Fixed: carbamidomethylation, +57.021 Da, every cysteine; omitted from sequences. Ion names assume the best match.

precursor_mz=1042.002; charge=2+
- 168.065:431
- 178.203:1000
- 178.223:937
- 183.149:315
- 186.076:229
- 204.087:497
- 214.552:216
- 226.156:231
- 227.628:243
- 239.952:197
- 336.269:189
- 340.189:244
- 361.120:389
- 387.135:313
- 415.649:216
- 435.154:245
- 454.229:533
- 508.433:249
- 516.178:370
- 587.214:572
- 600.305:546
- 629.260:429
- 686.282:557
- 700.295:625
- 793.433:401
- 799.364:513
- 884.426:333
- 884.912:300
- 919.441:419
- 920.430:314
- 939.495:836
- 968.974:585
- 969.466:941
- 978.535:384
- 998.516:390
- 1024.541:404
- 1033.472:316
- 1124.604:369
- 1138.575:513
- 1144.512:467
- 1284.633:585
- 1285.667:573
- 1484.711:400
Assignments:
600.305  y6
939.495  y9
1124.604  y11
1284.633  y12
340.189  b3
629.260  b5
700.295  b6
799.364  b7
1144.512  b10
919.441  b17^2+
968.974  b18^2+
183.149  a2
1033.472  prec-NH3^2+
361.120  int(CEA)
387.135  int(PEC)
454.229  int(PADAV)
516.178  int(PECE)
587.214  int(PECEA)
686.282  int(PECEAV)
Ranked matches:
1. LPECEAVCGKPKNPADAVQ, 99%
PTMs: only the fixed ones; Chemical formula: C87H143N25O30S2; Bond coverage: 9 of 18; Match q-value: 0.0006; Observed mass: 2081.989 Da

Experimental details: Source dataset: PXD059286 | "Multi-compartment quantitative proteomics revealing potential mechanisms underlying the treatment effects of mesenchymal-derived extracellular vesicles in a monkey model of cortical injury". Sample species: Macaca mulatta. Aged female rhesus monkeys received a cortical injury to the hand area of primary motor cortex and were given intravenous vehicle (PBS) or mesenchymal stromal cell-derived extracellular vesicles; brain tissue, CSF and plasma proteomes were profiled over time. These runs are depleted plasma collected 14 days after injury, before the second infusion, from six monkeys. Sample conditions: material: depleted plasma; health: cortical injury of primary motor cortex; time: 14 days after injury (before second infusion). Proteolysis: trypsin. MS/MS on Orbitrap Fusion Lumos, fragmentation by HCD.